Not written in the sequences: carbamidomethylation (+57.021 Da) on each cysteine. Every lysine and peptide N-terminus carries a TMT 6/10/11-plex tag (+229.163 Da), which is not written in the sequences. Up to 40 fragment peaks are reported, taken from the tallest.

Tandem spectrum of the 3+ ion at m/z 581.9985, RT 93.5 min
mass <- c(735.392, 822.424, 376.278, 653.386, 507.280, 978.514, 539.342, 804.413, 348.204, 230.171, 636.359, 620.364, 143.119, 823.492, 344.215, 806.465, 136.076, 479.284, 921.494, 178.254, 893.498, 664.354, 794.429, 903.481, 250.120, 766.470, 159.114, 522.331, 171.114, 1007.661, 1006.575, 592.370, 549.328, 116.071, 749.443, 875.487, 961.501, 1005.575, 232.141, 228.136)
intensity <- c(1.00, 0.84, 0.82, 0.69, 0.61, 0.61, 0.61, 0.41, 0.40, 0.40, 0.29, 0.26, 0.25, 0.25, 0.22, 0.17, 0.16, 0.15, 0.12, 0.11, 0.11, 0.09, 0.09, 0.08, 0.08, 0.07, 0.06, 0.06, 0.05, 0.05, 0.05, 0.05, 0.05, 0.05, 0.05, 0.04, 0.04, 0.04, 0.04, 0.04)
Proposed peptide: NYLDSVGLNYK
Match probability: 99%
Precursor error: +7.3 ppm | Explained intensity: 88% | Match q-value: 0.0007 | Source protein: ABC transporter substrate-binding protein (Dhaf_1947, B8FR72) | Position in protein: 188-198 | Protein's organism: Desulfitobacterium hafniense
Peak annotations: 376.278 = y1 +K, 539.342 = y2 +Y, 653.386 = y3 +N, 766.470 = y4 +L, 823.492 = y5 +G, 344.215 = b1 +N, 507.280 = b2 +Y, 620.364 = b3 +L, 735.392 = b4 +D, 822.424 = b5 +S, 921.494 = b6 +V, 978.514 = b7 +G, 636.359 = y3-NH3, 749.443 = y4-NH3, 806.465 = y5-NH3, 804.413 = b5-H2O, 903.481 = b6-H2O, 479.284 = a2, 592.370 = a3, 794.429 = a5, 893.498 = a6, 143.119 = internal GL-CO, 171.114 = internal GL, 228.136 = internal LN, 136.076 = immonium Y, 230.171 = whole tag

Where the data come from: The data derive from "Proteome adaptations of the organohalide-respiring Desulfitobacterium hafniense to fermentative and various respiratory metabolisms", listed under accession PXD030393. Sample from Desulfitobacterium hafniense DCB-2. Experimental condition: strain: DCB-2; material: cells; extract: OFF-Gel peptide fraction; fraction: 08. Digestion enzyme: trypsin. Spectra were recorded on Orbitrap Fusion Lumos using HCD fragmentation.